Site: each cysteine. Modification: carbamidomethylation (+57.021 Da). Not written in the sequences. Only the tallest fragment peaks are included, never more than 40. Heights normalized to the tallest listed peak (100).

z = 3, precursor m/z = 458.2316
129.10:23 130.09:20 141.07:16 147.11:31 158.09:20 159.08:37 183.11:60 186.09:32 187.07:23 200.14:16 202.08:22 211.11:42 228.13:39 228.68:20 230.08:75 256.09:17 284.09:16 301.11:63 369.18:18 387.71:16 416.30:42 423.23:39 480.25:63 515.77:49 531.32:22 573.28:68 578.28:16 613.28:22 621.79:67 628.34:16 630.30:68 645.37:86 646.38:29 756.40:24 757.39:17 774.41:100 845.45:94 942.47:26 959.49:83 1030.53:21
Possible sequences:
1. LNDANAENDRLK: 0.99
Theoretical neutral mass: 1371.6743 Da
Precursor error: -0.9 ppm
Matched intensity: 84%
Bond coverage: 10 of 11
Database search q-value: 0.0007
Peaks accounted for: 129.10 is y1-H2O+; 130.09 is y1-NH3+; 147.11 is y1+; 158.09 is int. AN-CO; 159.08 is int. DA-CO; 186.09 is int. AN; 187.07 is int. DA; 200.14 is a2+; 202.08 is int. ND-CO; 211.11 is b2-NH3+; 228.13 is b2+; 230.08 is int. ND; 301.11 is int. NDA; 387.71 is y6++; 416.30 is y3+; 423.23 is y7++; 480.25 is y8++; 515.77 is y9++; 531.32 is y4+; 573.28 is y10++; 621.79 is y11-NH3++; 628.34 is y5-NH3+; 630.30 is y11++; 645.37 is y5+; 756.40 is y6-H2O+; 774.41 is y6+; 845.45 is y7+; 959.49 is y8+; 1030.53 is y9+

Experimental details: The proteins had been digested by trypsin. Acquired on Q Exactive HF with HCD.